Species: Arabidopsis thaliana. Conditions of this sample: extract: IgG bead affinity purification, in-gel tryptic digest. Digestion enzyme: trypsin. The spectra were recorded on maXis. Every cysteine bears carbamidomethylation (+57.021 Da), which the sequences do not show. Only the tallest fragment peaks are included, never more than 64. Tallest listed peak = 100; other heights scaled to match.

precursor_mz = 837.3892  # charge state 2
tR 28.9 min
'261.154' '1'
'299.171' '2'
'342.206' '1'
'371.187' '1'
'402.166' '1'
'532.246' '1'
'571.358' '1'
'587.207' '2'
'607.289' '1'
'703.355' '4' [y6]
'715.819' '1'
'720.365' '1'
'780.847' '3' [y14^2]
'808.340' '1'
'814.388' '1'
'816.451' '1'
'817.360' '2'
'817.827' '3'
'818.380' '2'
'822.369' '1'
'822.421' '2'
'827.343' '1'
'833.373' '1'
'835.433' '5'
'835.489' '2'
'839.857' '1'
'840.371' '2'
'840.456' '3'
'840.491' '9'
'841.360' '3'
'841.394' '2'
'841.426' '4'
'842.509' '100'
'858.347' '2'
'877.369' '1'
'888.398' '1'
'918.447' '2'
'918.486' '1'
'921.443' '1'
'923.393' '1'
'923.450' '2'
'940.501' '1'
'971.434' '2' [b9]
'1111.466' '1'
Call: IPETDDSNVPMATQR, probability 0.60
Measured neutral mass: 1672.764 Da